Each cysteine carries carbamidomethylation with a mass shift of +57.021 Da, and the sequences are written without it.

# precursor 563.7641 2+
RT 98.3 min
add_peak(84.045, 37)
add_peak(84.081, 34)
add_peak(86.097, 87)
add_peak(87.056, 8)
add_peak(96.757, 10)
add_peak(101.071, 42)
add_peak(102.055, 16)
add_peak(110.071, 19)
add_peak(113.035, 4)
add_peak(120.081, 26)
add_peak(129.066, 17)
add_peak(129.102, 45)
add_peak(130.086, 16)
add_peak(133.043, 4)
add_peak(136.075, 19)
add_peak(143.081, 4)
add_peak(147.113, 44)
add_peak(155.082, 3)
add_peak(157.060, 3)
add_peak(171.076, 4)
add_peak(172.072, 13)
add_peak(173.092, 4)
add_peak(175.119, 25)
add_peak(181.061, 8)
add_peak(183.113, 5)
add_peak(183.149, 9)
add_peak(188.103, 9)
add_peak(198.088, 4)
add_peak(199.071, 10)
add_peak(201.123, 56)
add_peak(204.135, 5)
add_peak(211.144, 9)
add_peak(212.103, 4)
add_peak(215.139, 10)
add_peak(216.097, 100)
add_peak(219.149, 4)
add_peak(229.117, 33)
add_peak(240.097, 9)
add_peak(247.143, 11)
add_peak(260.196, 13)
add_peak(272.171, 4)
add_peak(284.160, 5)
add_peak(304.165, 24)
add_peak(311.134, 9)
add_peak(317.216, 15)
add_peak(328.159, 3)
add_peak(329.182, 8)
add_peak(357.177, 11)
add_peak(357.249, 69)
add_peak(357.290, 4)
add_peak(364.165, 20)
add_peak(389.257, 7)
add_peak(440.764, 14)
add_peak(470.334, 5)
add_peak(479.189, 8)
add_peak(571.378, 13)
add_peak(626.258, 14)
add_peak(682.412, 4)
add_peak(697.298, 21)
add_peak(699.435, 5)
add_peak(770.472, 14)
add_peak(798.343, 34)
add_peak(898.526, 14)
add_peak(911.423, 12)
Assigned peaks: 84.081 imm. K-NH3 | 86.097 imm. L/I | 87.056 imm. N | 120.081 imm. F | 129.102 y1-H2O | 130.086 y1-NH3 | 133.043 imm. C(cam) | 147.113 y1 | 188.103 a2 | 198.088 b2-H2O | 199.071 b2-NH3 | 204.135 y2 | 216.097 b2 | 329.182 b3 | 364.165 y3 | 479.189 y4 | 626.258 y5 | 697.298 y6 | 798.343 y7 | 911.423 y8
Rank 1: TNITAFDCGK
Match probability: 99%
PTMs: only the fixed ones | Theoretical neutral mass: 1125.5125 Da | Protein: MOSC domain-containing protein (TRIADDRAFT_24819, B3RWG5) | Protein positions: 134-143 | Stretches of unproven order: T1-N2
Likely interfering peptide: VEQAQTIPLK (2+, m/z 563.83): 229.117 b2 | 260.196 y2 | 357.177 b3 | 357.249 y3 | 470.334 y4 | 571.378 y5 | 699.435 y6 | 770.472 y7

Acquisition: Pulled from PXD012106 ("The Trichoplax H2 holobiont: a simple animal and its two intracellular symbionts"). Organism: Trichoplax sp. H2. Sample conditions: material: whole animals. Proteins were digested with trypsin. Fragment spectra were generated by HCD and measured on Q Exactive.